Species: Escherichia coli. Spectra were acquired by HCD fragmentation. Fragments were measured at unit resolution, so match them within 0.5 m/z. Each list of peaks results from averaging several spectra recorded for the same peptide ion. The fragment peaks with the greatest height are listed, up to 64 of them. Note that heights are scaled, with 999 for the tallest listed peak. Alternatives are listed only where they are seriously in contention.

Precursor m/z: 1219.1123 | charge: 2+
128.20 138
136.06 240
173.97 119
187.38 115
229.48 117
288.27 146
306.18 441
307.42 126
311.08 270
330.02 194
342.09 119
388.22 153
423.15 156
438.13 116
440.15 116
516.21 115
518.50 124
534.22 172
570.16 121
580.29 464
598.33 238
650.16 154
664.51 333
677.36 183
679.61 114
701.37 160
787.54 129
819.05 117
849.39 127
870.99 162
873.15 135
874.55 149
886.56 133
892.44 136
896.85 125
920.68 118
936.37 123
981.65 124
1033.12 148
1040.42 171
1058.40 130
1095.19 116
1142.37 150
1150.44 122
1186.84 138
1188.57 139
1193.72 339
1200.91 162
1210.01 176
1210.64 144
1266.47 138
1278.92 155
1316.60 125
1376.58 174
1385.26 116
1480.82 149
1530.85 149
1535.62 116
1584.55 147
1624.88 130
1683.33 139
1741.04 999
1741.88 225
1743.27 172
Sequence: SAFYEVPYDATTSLLDALGYIK
Estimated confidence: 0.90
Modified residues: none | Molecular formula: C114H169N23O36 | Calculated mass: 2436.2101 Da | Bond coverage: 8 of 21 | Protein's organism: Escherichia coli | Order not shown by the fragments: S1-F3, Y4-E5, P7-Y8, D9-T11, T12-L14, L15-D16, A17-G19, Y20-K22
Peak annotations:
mz,ion
423.15,y3
664.51,y6
892.44,y8
1193.72,y11
1480.82,y14
1741.04,y16
870.99,y16(2+)
920.68,y17(2+)
306.18,b3
598.33,b5
874.55,y8-H2O
288.27,b3-H2O
580.29,b5-H2O
1210.01,precursor-H2O(2+)
136.06,immonium Y
1741.88,y16 13C